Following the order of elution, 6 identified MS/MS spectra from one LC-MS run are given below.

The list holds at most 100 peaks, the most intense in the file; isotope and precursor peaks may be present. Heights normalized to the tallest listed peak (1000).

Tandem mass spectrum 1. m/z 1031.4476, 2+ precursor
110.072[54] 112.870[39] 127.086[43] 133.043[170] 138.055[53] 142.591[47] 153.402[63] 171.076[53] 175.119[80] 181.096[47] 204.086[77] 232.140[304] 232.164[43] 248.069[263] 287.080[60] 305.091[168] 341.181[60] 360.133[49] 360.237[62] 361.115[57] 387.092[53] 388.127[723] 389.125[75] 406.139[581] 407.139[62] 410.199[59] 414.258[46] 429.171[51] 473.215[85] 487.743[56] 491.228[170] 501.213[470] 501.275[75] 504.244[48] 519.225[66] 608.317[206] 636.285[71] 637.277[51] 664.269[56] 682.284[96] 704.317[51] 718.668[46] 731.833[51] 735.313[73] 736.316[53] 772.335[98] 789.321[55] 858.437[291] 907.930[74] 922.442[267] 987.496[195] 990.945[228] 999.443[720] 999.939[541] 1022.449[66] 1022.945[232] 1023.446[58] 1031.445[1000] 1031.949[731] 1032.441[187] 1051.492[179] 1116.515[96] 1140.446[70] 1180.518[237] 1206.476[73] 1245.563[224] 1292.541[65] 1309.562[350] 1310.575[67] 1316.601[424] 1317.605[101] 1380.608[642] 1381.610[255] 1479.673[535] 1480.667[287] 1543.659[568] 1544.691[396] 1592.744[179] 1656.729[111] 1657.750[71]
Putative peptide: C(cam)SGTIYAEEEGQETM(ox)KGR - 0.99
Fragment matches:
precursor++	1031.445
precursor++ isotope	1031.949
b(4)-H2O	388.127
precursor-CH4SO++	999.443
y(12)	1380.608
b(4)	406.139
y(13)	1543.659
precursor-CH4SO++ isotope	999.939
y(13)-CH4SO	1479.673
b(5)-H2O	501.213
y(12)-CH4SO	1316.601
y(11)	1309.562
y(2)	232.140
y(8)-CH4SO	858.437
y(13)-CH4SO isotope	1480.667
y(8)	922.442
b(2)	248.069
y(12) isotope	1381.610
y(10)	1180.518
precursor-NH3++	1022.945
y(11)-CH4SO	1245.563
y(5)	608.317
y(14)-CH4SO	1592.744
y(9)	1051.492
a(1)	133.043
a(5)	491.228
b(3)	305.091
y(14)	1656.729
y(12)-CH4SO isotope	1317.605
y(13)++	772.335
b(6)	682.284
y(1)	175.119
y(16)++	907.930
b(7)-H2O	735.313
b(10)	1140.446
y(11) isotope	1310.575
b(5)	519.225
precursor-H2O++	1022.449
y(11)-NH3	1292.541
b(4) isotope	407.139
y(3)	360.237
b(3)-H2O	287.080
precursor-NH3++ isotope	1023.446
b(6)-H2O	664.269
b(7)-H2O isotope	736.316

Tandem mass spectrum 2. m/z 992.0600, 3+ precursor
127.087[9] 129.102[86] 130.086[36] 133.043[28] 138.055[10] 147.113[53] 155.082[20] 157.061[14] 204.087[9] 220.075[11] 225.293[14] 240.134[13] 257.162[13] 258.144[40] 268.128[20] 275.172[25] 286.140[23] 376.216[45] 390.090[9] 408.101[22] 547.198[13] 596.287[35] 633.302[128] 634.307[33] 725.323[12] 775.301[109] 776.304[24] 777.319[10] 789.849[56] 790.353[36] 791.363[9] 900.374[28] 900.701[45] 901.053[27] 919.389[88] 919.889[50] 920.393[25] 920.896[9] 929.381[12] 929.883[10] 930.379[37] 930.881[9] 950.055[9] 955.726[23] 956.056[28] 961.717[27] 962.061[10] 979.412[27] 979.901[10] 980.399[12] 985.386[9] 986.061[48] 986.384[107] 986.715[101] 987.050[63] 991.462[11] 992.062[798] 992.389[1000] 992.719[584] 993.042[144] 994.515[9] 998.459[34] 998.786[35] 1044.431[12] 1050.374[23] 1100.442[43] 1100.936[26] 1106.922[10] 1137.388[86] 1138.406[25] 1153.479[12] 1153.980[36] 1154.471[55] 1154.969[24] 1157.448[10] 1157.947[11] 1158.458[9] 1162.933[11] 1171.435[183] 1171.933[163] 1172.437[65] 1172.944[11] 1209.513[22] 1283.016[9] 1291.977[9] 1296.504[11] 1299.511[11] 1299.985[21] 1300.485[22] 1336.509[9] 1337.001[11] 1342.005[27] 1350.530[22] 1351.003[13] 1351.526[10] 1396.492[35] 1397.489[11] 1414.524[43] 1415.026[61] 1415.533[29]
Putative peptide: C(cam)DRDLDC(cam)SDGSDEEEC(cam)RIEPC(cam)TQK - 0.99
Fragment matches:
precursor+++ isotope	992.389
precursor+++	992.062
precursor+++ 2nd isotope	992.719
b(19)++	1171.435
b(19)++ isotope	1171.933
y(5)	633.302
b(6)	775.301
precursor-NH3+++	986.384
precursor-NH3+++ isotope	986.715
y(15)++	919.389
b(9)	1137.388
y(1)-H2O	129.102
b(19)++ 2nd isotope	1172.437
precursor-NH3+++ 2nd isotope	987.050
b(23)++ isotope	1415.026
y(12)++	789.849
y(1)	147.113
y(15)++ isotope	919.889
precursor-H2O+++	986.061
y(22)+++ isotope	900.701
y(3)	376.216
y(18)++	1100.442
b(23)++	1414.524
y(2)-NH3	258.144
y(12)++ isotope	790.353
y(1)-NH3	130.086
y(9)++	596.287
b(12)	1396.492
y(5) isotope	634.307
b(23)++ 2nd isotope	1415.533
a(1)	133.043
y(22)+++	900.374
b(22)-NH3++	1342.005
y(18)++ isotope	1100.936
y(2)	275.172
y(15)++ 2nd isotope	920.393
b(6) isotope	776.304
b(17)++	1050.374
b(21)++ isotope	1300.485
b(21)++	1299.985
y(2)-H2O	257.162
b(4)	547.198
y(11)++	725.323
b(12) isotope	1397.489
b(19)++ 3rd isotope	1172.944
b(19)-NH3++	1162.933
b(18)++	1106.922
y(15)++ 3rd isotope	920.896

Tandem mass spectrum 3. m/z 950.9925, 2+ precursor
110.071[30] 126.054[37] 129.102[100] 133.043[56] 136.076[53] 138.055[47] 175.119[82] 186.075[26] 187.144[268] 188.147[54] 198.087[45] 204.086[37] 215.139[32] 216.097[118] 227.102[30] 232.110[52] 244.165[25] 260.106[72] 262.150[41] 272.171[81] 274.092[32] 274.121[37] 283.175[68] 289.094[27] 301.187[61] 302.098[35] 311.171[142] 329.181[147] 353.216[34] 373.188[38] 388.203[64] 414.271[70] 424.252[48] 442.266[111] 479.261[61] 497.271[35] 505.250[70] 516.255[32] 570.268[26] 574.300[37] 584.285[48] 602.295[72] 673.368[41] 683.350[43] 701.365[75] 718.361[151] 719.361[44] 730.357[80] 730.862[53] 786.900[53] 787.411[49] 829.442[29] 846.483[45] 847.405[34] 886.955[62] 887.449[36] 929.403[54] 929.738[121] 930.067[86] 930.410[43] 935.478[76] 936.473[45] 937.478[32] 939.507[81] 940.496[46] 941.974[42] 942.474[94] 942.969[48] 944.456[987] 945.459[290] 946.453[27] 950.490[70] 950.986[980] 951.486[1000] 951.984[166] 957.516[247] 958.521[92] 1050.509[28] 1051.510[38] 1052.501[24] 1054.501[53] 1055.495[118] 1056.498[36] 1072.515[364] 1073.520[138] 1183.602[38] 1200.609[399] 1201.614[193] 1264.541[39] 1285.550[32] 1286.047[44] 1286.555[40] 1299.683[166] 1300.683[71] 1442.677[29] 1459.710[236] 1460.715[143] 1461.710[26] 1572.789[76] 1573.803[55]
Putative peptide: GASLLC(cam)VKQPEGGVGWSR - 0.99
Fragment matches:
precursor++ isotope	951.486
y(9)	944.456
precursor++	950.986
y(11)	1200.609
y(10)	1072.515
y(9) isotope	945.459
b(9)	957.516
y(13)	1459.710
y(11) isotope	1201.614
precursor++ 2nd isotope	951.984
y(12)	1299.683
y(7)	718.361
b(4)	329.181
y(13) isotope	1460.715
b(4)-H2O	311.171
y(10) isotope	1073.520
b(3)	216.097
y(10)-NH3	1055.495
b(5)	442.266
precursor-NH3++	942.474
b(9) isotope	958.521
y(1)	175.119
b(9)-H2O	939.507
y(13)++	730.357
y(14)	1572.789
b(7)	701.365
internal-C(cam)V	260.106
b(6)	602.295
y(12) isotope	1300.683
a(5)	414.271
y(4)	505.250
internal-C(cam)VK	388.203
y(16)++	886.955
b(9)++	479.261
a(4)	301.187
imm(C(cam))	133.043
y(14) isotope	1573.803
y(14)++	786.900
y(10)-H2O	1054.501
y(13)++ isotope	730.862
internal-C(cam)V-CO	232.110
b(6)-H2O	584.285
precursor-NH3++ isotope	942.969
b(5)-H2O	424.252
b(9)-NH3	940.496
b(3)-H2O	198.087
y(7) isotope	719.361
b(7)-H2O	683.350
precursor-H2O++	941.974
a(7)	673.368
y(2)	262.150
internal-LC(cam)V	373.188
b(11)	1183.602
internal-LC(cam)	274.121
a(6)	574.300
y(10)-NH3 isotope	1056.498
y(16)++ isotope	887.449
y(8)	847.405
internal-C(cam)VKQ	516.255
internal-PE	227.102
y(13)-NH3	1442.677
y(13) 2nd isotope	1461.710

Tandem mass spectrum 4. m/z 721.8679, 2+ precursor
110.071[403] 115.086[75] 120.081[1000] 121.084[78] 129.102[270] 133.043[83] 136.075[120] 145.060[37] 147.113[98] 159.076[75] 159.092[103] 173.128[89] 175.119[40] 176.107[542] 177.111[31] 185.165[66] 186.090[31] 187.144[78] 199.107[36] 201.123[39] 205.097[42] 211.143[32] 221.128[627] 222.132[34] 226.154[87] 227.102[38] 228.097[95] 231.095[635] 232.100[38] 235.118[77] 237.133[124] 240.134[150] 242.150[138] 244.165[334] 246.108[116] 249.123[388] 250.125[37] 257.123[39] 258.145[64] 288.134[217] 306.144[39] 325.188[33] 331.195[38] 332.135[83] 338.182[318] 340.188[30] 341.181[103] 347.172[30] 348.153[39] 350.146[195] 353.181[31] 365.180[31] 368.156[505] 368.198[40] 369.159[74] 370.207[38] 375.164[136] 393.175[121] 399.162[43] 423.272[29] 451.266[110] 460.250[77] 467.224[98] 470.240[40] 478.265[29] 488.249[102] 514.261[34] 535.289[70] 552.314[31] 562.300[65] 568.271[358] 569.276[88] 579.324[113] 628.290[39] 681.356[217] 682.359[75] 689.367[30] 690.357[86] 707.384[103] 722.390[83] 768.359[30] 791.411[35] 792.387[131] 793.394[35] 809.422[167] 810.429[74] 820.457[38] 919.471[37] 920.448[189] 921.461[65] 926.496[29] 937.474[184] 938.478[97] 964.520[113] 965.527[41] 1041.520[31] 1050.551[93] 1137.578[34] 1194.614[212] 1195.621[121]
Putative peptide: FTGSLQQLTVHPD - 0.99
Fragment matches:
imm(F)	120.081
y(2)	231.095
a(2)	221.128
y(3)	368.156
imm(H)	110.071
b(2)	249.123
y(5)	568.271
internal-TVH	338.182
b(3)-H2O	288.134
y(6)	681.356
y(11)	1194.614
y(3)-H2O	350.146
y(8)-NH3	920.448
y(8)	937.474
y(7)	809.422
internal-GSL-H2O	240.134
internal-LQ	242.150
b(4)-H2O	375.164
y(7)-NH3	792.387
internal-VH	237.133
b(4)	393.175
y(11) isotope	1195.621
internal-TGS	246.108
internal-LTVH	451.266
y(6)++	341.181
b(5)-H2O	488.249
y(4)	467.224
y(8) isotope	938.478
internal-TGS-H2O	228.097
y(9)	1050.551
internal-SL-CO	173.128
y(5) isotope	569.276
imm(F) isotope	121.084
internal-HP	235.118
internal-TG	159.076
y(6) isotope	682.359
y(7) isotope	810.429
y(3) isotope	369.159
internal-GSL	258.145
internal-SL	201.123
b(3)	306.144
internal-QQ	257.123
y(2) isotope	232.100
internal-LQQ	370.207
b(2) isotope	250.125
internal-GS	145.060
y(8)-H2O	919.471
y(7)-H2O	791.411
y(7)-NH3 isotope	793.394
y(10)	1137.578
a(2) isotope	222.132
a(4)	365.180

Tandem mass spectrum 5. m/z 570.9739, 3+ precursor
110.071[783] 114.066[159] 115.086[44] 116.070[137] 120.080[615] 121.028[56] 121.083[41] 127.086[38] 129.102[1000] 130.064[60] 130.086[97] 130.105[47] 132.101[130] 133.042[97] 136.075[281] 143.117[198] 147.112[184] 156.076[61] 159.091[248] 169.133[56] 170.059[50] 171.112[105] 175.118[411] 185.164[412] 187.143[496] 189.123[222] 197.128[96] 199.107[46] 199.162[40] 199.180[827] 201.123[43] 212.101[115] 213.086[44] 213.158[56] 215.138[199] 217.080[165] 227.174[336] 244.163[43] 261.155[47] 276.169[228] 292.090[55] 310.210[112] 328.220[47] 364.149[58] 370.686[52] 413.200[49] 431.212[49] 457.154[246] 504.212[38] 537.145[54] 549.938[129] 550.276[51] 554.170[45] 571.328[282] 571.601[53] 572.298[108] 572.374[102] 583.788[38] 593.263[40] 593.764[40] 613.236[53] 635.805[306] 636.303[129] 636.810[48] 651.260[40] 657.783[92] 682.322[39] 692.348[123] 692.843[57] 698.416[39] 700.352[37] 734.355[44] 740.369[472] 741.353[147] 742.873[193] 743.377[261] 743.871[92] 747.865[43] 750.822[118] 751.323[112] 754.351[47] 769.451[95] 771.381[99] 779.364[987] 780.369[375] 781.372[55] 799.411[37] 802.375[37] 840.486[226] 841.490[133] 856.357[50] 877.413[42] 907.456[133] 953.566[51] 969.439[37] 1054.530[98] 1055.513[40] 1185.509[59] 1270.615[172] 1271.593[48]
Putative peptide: LLTISEFKPTYQDR - 0.99
Fragment matches:
y(6)	779.364
a(2)	199.180
imm(F)	120.080
y(1)	175.118
y(6) isotope	780.369
b(2)	227.174
y(10)++	635.805
imm(Y)	136.075
y(12)++ isotope	743.377
y(12)++	742.873
y(10)	1270.615
y(7)	907.456
y(10)++ isotope	636.303
y(11)++	692.348
b(3)-H2O	310.210
y(8)	1054.530
internal-SEF	364.149
y(11)++ isotope	692.843
y(6) 2nd isotope	781.372
internal-TISE	431.212
y(10)++ 2nd isotope	636.810
b(3)	328.220
y(12)-NH3++	734.355
imm(F) isotope	121.083
y(5)	682.322
y(13)++	799.411

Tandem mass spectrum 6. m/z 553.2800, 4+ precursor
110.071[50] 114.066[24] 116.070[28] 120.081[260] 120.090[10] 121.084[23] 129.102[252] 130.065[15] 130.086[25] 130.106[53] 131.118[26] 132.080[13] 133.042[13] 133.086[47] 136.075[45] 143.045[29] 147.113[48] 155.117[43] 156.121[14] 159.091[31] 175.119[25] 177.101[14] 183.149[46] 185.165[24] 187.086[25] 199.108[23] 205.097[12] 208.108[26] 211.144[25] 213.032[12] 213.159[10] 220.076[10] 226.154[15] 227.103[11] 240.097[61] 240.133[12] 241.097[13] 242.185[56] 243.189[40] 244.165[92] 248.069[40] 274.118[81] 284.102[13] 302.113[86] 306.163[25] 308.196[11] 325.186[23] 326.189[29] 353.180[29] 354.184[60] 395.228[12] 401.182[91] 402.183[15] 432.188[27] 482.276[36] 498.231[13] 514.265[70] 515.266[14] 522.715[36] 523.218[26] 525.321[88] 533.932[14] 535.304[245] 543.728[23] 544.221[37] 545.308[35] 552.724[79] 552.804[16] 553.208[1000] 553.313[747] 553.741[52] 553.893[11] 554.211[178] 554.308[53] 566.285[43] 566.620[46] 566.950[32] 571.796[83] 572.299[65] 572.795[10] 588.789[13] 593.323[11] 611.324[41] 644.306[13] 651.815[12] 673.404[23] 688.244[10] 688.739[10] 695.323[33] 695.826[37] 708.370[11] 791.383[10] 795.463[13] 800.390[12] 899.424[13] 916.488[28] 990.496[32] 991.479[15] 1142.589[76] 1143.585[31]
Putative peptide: DWVIPPISC(cam)PENEKGPFPK - 0.99
Fragment matches:
imm(F)	120.081
y(1)-H2O	129.102
y(2)	244.165
b(3)	401.182
b(2)	302.113
y(10)++	571.796
a(2)	274.118
y(10)	1142.589
b(4)	514.265
y(10)++ isotope	572.299
y(1)-H2O isotope	130.106
y(1)	147.113
y(15)+++ isotope	566.620
y(15)+++	566.285
b(5)	611.324
y(12)++ isotope	695.826
y(5)	545.308
y(12)++	695.323
y(15)+++ 2nd isotope	566.950
y(10) isotope	1143.585
imm(W)	159.091
y(8)	916.488
y(8)+++	306.163
y(1)-NH3	130.086
y(6)	673.404
imm(F) isotope	121.084
b(3) isotope	402.183
y(2)-H2O	226.154
b(4) isotope	515.266
y(14)+++	533.932
b(2)-H2O	284.102
imm(C(cam))	133.042
internal-PPIS	395.228
y(14)++	800.390
y(11)++	651.815
internal-IPP	308.196
b(6)	708.370
y(14)-H2O++	791.383
y(10)++ 2nd isotope	572.795

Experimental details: Species sampled: Homo sapiens. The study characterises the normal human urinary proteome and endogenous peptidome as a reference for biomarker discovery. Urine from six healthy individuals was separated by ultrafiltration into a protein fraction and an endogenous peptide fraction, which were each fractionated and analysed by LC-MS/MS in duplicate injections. Sample conditions: material: urine; clinical group: healthy; extract: protein fraction (ultrafiltration retentate, digested); fraction: fraction 6; method: LC-MS/MS, Q Exactive. The technique used to fragment the peptides was HCD.